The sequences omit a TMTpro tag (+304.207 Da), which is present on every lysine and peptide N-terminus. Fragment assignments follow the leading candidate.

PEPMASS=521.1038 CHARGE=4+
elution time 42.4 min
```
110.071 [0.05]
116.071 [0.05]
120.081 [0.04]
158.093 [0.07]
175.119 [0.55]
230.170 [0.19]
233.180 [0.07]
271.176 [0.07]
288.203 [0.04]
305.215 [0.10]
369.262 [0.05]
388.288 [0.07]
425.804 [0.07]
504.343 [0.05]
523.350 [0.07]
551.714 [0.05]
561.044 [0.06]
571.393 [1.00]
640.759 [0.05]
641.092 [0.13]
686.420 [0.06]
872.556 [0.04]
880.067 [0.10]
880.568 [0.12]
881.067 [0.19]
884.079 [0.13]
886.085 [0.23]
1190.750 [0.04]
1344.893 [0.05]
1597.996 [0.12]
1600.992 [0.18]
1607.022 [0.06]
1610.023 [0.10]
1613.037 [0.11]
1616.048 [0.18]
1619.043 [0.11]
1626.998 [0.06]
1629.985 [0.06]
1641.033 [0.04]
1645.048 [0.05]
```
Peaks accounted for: 158.093 is y1-NH3 | 175.119 is y1 | 271.176 is y2-NH3 | 288.203 is y2 | 305.215 is cleaved tag | 369.262 is b1 2+ | 425.804 is b2 2+ | 504.343 is b5 3+ | 523.350 is b6 3+ | 561.044 is b7 3+ | 571.393 is y5 | 686.420 is y6 | 1344.893 is y9
Shortlist:
#1 KLIKDGLIIR - 99%
PTMs: only the fixed ones | Formula: C78[13C]21H176N18[15N]6O22 | Monoisotopic mass: 2080.3918 Da | Precursor error: -2.7 ppm | Precursor neutral mass: 2080.386 Da

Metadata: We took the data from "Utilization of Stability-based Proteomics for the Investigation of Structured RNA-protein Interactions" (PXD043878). Sampled organism(s): Homo sapiens. The protease used was trypsin. Precursors were fragmented using HCD; instrument: Orbitrap Exploris 480.